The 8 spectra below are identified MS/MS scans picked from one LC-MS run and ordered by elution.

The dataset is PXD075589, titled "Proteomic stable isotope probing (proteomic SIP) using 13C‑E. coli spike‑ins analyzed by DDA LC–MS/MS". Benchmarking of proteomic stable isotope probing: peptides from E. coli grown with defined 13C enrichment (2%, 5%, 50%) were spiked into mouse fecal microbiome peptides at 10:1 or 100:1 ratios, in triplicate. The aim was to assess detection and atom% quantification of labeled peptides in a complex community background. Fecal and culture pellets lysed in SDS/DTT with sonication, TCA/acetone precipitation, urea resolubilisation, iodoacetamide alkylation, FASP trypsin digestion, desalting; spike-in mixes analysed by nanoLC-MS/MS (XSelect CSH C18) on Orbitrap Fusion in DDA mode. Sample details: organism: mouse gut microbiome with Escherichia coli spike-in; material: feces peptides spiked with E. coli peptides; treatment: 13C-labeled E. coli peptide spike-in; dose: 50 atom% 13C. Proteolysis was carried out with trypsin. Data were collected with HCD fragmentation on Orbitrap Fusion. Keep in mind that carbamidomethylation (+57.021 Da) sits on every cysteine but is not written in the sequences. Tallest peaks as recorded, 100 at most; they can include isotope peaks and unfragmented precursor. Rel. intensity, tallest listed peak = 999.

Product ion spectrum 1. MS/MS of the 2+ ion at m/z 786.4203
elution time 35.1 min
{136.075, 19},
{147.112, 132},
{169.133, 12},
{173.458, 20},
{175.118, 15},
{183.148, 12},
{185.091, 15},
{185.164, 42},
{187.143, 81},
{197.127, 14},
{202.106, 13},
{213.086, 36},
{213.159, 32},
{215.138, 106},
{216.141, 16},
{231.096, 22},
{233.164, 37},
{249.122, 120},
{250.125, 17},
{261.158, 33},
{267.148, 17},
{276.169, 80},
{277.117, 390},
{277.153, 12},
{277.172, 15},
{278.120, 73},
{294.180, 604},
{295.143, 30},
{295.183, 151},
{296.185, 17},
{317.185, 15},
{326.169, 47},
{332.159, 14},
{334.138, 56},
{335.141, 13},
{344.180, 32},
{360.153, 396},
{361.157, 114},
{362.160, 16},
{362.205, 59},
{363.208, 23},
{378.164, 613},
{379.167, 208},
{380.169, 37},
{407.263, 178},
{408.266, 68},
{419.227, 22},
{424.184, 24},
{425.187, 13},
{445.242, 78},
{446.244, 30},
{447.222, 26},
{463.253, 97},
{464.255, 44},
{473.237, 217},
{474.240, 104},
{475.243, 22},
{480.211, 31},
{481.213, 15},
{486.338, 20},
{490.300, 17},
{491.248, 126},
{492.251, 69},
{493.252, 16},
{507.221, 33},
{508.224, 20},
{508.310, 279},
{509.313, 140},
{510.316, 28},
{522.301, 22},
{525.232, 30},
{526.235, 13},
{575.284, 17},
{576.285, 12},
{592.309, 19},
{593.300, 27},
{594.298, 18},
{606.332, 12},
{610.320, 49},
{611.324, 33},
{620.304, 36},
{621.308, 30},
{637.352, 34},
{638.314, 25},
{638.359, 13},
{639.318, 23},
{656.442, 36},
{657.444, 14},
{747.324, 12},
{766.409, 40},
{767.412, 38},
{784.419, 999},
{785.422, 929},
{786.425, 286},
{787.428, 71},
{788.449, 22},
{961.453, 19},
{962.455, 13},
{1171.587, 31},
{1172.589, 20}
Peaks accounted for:
mz,ion
147.11,y1 +K
747.32,y7
961.45,y9 +TI
1171.59,y11 +PI
213.16,b2 +IV
185.16,a2
962.46,y9 isotope
1172.59,y11 isotope
Interpretation: IVSTPITIEANNDGK (90%)

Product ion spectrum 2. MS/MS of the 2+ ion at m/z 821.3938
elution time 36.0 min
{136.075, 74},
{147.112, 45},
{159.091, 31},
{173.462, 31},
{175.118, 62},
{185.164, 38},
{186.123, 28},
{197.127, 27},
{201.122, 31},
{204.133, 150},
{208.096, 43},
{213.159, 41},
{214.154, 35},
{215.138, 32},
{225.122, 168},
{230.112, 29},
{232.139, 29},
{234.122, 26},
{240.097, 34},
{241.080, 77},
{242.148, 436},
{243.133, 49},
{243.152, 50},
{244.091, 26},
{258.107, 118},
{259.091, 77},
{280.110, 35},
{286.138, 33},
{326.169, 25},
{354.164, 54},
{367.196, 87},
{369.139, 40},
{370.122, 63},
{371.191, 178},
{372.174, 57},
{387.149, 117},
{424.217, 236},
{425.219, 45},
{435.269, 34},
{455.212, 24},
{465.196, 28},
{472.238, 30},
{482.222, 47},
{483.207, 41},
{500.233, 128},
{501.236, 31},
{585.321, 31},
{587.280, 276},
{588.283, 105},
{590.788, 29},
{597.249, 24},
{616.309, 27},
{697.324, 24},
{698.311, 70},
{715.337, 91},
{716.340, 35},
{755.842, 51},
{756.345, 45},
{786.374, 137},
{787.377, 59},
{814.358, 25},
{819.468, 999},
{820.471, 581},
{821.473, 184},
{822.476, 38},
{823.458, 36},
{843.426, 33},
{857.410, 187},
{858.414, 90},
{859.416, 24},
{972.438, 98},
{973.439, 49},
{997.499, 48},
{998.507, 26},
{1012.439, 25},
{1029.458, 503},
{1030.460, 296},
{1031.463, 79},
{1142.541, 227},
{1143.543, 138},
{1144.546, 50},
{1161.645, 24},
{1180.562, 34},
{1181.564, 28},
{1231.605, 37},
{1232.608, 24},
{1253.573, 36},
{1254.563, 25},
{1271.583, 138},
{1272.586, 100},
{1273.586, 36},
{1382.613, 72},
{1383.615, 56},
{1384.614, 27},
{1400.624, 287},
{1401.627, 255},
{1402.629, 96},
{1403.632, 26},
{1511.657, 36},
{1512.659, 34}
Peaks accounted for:
mz,ion
147.11,y1 +K
204.13,y2 +G
367.20,y3 +Y
424.22,y4 +G
587.28,y5 +Y
715.34,y6 +Q
786.37,y7 +A
857.41,y8 +A
972.44,y9 +D
1029.46,y10 +G
1142.54,y11 +L
1271.58,y12 +E
1400.62,y13 +E
242.15,b2 +IQ
371.19,b3 +E
500.23,b4 +E
186.12,y2-H2O
698.31,y6-NH3
1012.44,y10-NH3
1253.57,y12-H2O
1382.61,y13-H2O
1511.66,y14-NH3
755.84,y14-H2O++
225.12,b2-NH3
354.16,b3-NH3
482.22,b4-H2O
483.21,b4-NH3
214.15,a2
472.24,a4
215.14,int EL-CO
230.11,int QE-CO
240.10,int QE-H2O
241.08,int EE-H2O
243.13,int EL
244.09,int GDA
258.11,int QE
259.09,int EE
286.14,int LGD
369.14,int QEE-H2O
372.17,int EEL
387.15,int QEE
136.08,imm(Y)
243.15,b2 isotope
425.22,y4 isotope
501.24,b4 isotope
588.28,y5 isotope
716.34,y6 isotope
756.35,y14-H2O++ isotope
787.38,y7 isotope
858.41,y8 isotope
859.42,y8 2nd isotope
973.44,y9 isotope
1030.46,y10 isotope
1031.46,y10 2nd isotope
1143.54,y11 isotope
1144.55,y11 2nd isotope
1272.59,y12 isotope
1273.59,y12 2nd isotope
1383.62,y13-H2O isotope
1384.61,y13-H2O 2nd isotope
1401.63,y13 isotope
1402.63,y13 2nd isotope
1403.63,y13 3rd isotope
1512.66,y14-NH3 isotope
Interpretation: IQEELGDAAQYGYGK (99%)

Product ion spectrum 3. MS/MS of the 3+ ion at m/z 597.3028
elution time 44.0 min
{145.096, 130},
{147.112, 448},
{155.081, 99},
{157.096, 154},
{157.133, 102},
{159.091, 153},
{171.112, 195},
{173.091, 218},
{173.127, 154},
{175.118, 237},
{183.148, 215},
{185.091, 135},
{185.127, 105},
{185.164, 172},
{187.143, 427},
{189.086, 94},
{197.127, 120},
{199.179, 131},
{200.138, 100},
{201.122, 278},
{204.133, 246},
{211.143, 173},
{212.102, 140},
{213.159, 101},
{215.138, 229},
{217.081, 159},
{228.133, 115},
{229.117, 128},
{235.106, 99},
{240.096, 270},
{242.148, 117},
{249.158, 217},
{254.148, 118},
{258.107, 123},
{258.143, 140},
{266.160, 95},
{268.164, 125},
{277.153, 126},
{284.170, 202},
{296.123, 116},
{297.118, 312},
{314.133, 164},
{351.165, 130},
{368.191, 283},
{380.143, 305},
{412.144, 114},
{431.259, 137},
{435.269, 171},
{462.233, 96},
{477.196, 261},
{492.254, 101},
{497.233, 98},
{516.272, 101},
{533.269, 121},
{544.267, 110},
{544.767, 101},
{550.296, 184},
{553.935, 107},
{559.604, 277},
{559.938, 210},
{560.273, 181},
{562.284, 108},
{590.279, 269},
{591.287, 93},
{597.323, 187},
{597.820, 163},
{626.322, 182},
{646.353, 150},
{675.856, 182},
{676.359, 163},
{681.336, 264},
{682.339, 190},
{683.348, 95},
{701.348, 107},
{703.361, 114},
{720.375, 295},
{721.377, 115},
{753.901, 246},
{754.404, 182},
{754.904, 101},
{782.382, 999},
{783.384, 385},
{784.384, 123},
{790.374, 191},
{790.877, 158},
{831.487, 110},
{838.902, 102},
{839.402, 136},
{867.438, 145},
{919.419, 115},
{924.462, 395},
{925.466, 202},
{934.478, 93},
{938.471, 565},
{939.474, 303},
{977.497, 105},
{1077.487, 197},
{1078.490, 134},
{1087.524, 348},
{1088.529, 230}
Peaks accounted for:
mz,ion
147.11,y1 +K
284.17,y2 +H
720.38,y6
867.44,y7 +F
924.46,y8 +G
1087.52,y9 +Y
544.27,y9++
790.37,y13++
838.90,y14++ +P
559.60,y14+++
211.14,b2 +LP
590.28,b5 +SEY
703.36,b6 +I
266.16,y2-H2O
183.15,a2
562.28,a5
544.77,y9++ isotope
559.94,y14+++ isotope
560.27,y14+++ 2nd isotope
591.29,b5 isotope
721.38,y6 isotope
790.88,y13++ isotope
839.40,y14++ isotope
925.47,y8 isotope
1088.53,y9 isotope
Interpretation: LPSEYIYGFGEHIHK (99%)

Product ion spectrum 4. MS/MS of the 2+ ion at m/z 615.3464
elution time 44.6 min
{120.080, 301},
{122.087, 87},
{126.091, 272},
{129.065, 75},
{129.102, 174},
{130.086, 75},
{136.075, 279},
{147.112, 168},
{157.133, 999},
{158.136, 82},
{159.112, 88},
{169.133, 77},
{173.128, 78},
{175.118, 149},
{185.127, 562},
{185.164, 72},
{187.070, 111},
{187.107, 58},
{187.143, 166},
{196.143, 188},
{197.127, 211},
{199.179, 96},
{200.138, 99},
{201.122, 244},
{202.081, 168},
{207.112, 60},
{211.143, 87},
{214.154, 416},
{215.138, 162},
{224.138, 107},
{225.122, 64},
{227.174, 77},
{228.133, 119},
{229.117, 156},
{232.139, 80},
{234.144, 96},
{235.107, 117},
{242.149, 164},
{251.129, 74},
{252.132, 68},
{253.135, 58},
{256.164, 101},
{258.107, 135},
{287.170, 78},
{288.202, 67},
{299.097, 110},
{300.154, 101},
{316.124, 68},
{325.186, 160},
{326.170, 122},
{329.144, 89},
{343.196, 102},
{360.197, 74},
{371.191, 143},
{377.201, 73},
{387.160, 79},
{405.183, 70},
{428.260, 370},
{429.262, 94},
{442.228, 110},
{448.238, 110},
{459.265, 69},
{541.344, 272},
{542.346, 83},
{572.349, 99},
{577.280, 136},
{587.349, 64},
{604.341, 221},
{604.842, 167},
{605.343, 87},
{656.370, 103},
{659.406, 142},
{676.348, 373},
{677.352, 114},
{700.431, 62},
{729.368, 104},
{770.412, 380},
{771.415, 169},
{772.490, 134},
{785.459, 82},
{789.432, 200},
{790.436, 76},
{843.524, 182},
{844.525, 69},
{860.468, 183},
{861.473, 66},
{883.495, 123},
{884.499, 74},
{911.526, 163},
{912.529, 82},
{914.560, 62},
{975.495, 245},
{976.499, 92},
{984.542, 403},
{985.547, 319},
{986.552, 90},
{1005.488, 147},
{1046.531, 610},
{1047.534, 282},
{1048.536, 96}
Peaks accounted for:
mz,ion
147.11,y1 +K
234.14,y2 +S
659.41,y6
772.49,y7 +L
843.52,y8 +A
914.56,y9 +A
202.08,b2 +SN
316.12,b3 +N
387.16,b4 +A
129.10,y1-H2O
130.09,y1-NH3
299.10,b3-NH3
844.53,y8 isotope
Interpretation: SNNAALAQILSK (90%)

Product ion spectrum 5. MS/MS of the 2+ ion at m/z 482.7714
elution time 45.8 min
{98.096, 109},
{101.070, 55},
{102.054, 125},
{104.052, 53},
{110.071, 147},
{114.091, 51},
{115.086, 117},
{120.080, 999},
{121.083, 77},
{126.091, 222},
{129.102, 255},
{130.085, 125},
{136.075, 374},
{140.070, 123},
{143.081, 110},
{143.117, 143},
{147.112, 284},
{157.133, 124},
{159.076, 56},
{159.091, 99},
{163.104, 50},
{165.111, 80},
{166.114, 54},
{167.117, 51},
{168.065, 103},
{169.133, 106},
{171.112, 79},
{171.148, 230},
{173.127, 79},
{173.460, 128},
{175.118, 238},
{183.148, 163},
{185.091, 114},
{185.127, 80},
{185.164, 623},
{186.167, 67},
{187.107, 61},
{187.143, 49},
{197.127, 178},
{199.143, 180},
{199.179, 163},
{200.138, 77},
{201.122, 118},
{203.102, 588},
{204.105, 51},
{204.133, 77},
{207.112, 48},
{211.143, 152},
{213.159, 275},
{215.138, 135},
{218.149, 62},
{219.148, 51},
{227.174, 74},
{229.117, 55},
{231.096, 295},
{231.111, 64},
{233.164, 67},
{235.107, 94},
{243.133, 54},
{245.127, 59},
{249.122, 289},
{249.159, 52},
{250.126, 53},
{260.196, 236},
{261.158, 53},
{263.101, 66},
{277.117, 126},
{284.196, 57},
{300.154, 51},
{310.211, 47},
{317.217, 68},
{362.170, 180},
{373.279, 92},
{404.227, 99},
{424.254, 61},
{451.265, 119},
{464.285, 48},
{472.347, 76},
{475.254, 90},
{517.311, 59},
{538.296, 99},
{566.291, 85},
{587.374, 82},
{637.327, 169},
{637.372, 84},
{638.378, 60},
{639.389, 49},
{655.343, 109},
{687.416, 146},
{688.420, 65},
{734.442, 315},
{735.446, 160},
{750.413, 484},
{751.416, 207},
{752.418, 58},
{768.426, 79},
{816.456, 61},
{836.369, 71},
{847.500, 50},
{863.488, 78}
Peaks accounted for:
mz,ion
147.11,y1 +K
260.20,y2 +L
373.28,y3 +I
472.35,y4 +V
587.37,y5 +D
734.44,y6 +F
863.49,y7 +E
231.10,b2 +TE
129.10,y1-H2O
130.09,y1-NH3
203.10,a2
362.17,int FDV
475.25,int FDVI
102.05,imm(E)
120.08,imm(F)
121.08,imm(F) isotope
204.11,a2 isotope
735.45,y6 isotope
Interpretation: TEFDVILK (99%)

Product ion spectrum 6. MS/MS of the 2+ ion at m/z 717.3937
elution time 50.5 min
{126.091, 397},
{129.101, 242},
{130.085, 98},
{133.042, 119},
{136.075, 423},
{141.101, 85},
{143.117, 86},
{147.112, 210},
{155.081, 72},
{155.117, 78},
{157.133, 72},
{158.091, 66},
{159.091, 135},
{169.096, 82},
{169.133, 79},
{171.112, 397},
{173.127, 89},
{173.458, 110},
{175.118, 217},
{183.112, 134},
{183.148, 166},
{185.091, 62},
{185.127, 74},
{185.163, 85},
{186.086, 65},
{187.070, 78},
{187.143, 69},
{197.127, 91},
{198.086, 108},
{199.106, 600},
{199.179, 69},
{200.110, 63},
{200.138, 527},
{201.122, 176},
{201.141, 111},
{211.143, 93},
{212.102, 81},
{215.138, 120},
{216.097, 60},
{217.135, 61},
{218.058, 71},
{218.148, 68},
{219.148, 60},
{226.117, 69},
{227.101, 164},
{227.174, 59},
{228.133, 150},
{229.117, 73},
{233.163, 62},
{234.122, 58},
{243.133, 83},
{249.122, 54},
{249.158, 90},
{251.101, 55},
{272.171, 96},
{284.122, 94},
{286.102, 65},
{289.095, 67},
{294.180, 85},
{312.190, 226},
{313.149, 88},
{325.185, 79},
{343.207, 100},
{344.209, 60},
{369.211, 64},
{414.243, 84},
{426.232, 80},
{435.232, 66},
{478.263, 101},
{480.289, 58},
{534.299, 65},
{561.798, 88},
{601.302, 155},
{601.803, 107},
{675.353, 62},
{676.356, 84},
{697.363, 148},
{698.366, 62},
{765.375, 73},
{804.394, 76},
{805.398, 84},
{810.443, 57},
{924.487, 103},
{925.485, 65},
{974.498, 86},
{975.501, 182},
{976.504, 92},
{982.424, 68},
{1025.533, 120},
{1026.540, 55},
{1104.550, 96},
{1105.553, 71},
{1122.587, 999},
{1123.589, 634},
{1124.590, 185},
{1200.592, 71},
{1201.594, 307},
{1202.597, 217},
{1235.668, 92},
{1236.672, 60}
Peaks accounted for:
mz,ion
175.12,y1 +R
272.17,y2 +P
435.23,y3 +Y
534.30,y4 +V
697.36,y5 +Y
810.44,y6 +I
924.49,y7 +N
1025.53,y8 +T
1122.59,y9 +P
561.80,y9++
1235.67,y10 +I
199.11,b2 +TP
312.19,b3 +I
158.09,y1-NH3
294.18,b3-H2O
171.11,a2
313.15,int PTN
426.23,int IPTN
136.08,imm(Y)
200.11,b2 isotope
698.37,y5 isotope
925.49,y7 isotope
1026.54,y8 isotope
1123.59,y9 isotope
1124.59,y9 2nd isotope
1236.67,y10 isotope
Interpretation: TPIPTNIYVYPR (99%)

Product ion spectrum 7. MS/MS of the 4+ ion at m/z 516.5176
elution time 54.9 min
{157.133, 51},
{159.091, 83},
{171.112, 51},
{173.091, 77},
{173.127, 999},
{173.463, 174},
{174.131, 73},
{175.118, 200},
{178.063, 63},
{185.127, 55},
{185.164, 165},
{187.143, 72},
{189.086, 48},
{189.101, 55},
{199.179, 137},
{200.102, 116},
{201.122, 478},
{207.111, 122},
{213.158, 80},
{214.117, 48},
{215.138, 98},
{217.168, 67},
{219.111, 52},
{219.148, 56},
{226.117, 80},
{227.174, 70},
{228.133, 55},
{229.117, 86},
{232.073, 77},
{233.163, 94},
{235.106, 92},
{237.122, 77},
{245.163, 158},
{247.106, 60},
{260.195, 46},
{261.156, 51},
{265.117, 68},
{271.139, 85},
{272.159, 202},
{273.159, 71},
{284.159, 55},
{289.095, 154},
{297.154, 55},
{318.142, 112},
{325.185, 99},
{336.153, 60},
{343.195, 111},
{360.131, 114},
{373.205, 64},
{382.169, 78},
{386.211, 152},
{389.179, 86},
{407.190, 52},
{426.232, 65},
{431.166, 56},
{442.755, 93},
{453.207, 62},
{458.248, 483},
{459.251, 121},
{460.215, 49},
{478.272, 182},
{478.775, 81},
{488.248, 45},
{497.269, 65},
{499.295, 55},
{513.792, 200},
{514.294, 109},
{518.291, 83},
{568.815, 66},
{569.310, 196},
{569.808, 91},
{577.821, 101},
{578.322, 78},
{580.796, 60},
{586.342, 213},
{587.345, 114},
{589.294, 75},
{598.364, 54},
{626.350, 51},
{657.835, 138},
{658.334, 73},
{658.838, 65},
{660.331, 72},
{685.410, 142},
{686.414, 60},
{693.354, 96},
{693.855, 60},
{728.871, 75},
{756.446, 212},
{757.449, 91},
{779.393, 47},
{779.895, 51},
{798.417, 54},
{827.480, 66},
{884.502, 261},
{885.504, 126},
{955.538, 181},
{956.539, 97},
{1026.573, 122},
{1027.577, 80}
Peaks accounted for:
mz,ion
175.12,y1 +R
458.25,y3 +PW
586.34,y4 +K
685.41,y5 +V
756.45,y6 +A
827.48,y7 +A
884.50,y8 +G
442.76,y8++
955.54,y9 +A
478.27,y9++
1026.57,y10 +A
513.79,y10++
577.82,y11++ +Q
657.84,y12++ +C
693.35,y13++ +A
728.87,y14++ +A
779.39,y15++ +T
201.12,b2 +SL
272.16,b3 +A
343.20,b4 +A
569.31,y4-NH3
325.19,b4-H2O
488.25,b5-H2O
589.29,b6-H2O
660.33,b7-H2O
173.13,a2
157.13,int LA-CO
171.11,int AV
173.09,int TA
185.13,int LA
200.10,int QA
207.11,int AY-CO
232.07,int AC
235.11,int AY
237.12,int YT-CO
247.11,int YT-H2O
265.12,int YT
271.14,int QAA
289.10,int CQ
318.14,int AYT-H2O
336.15,int AYT
360.13,int ACQ
407.19,int AAYT
431.17,int AACQ
159.09,imm(W)
174.13,a2 isotope
459.25,y3 isotope
478.78,y9++ isotope
514.29,y10++ isotope
578.32,y11++ isotope
587.35,y4 isotope
658.33,y12++ isotope
658.84,y12++ 2nd isotope
686.41,y5 isotope
693.86,y13++ isotope
757.45,y6 isotope
779.90,y15++ isotope
885.50,y8 isotope
956.54,y9 isotope
1027.58,y10 isotope
Interpretation: SLAAYTAACQAAGAAVKPWR (99%)

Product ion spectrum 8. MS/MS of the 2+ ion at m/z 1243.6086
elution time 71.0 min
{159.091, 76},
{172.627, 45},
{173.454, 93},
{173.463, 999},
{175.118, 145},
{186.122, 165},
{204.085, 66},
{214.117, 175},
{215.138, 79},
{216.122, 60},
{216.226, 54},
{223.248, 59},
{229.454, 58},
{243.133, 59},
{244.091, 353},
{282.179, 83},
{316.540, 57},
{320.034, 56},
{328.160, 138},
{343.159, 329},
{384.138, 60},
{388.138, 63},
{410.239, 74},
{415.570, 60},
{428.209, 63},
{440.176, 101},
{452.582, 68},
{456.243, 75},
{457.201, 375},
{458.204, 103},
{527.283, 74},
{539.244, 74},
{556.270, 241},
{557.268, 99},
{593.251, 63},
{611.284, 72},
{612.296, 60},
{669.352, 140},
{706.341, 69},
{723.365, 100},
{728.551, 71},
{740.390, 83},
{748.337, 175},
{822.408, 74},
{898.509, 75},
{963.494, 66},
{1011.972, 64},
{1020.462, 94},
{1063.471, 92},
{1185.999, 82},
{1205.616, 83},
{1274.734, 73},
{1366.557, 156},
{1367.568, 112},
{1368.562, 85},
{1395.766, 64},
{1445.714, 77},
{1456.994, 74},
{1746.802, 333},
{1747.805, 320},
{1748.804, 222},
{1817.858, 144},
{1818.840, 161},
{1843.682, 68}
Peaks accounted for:
mz,ion
175.12,y1 +R
748.34,y6
1063.47,y9 +VTD
1366.56,y12 +GMD
1746.80,y16
1817.86,y17 +A
214.12,b2 +NV
328.16,b3 +N
457.20,b4 +E
556.27,b5 +V
669.35,b6 +I
740.39,b7 +A
440.18,b4-NH3
539.24,b5-NH3
723.37,b7-NH3
186.12,a2
282.18,int IAP
343.16,int VNE
456.24,int NEVI
458.20,b4 isotope
557.27,b5 isotope
1367.57,y12 isotope
1368.56,y12 2nd isotope
1747.81,y16 isotope
1748.80,y16 2nd isotope
Interpretation: NVNEVIAPALVGMDVTDQCGIDR (90%)